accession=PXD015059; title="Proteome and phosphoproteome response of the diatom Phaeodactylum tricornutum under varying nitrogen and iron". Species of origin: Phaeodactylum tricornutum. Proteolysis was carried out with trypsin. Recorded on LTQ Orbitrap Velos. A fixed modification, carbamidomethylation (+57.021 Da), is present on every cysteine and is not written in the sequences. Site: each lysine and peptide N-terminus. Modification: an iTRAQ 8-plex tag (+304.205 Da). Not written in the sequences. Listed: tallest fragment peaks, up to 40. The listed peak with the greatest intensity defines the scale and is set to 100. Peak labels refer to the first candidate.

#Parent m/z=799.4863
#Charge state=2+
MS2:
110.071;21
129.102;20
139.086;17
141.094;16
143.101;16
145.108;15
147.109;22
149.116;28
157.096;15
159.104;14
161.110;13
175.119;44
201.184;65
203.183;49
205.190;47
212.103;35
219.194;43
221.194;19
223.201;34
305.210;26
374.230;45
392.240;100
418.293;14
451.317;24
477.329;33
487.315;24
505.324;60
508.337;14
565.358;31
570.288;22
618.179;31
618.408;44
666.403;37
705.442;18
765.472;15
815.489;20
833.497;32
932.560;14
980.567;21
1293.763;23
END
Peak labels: 451.317 is y1 +K, 508.337 is y2 +G, 565.358 is y3 +G, 666.403 is y4 +T, 765.472 is y5 +V, 980.567 is y7 +SQ, 392.240 is b1 +S, 505.324 is b2 +I, 618.408 is b3 +I, 705.442 is b4 +S, 833.497 is b5 +Q, 932.560 is b6 +V, 374.230 is y5-H2O 2+, 487.315 is b2-H2O, 815.489 is b5-H2O, 477.329 is a2, 305.210 is whole tag
Possible peptides:
  SIISQVTGGK (confidence 99%)
Modifications: only the fixed ones
Elemental formula: C56[13C]14H124N18[15N]2O21
Mass error: -5.0 ppm
Explained intensity: 47%
Bond coverage: 9 of 9
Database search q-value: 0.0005
From protein: Cytochrome c-553 (pet J, Q8GTB5)
Organism: Phaeodactylum tricornutum
Precursor neutral mass: 1596.958 Da
Residues whose order the peaks leave open: none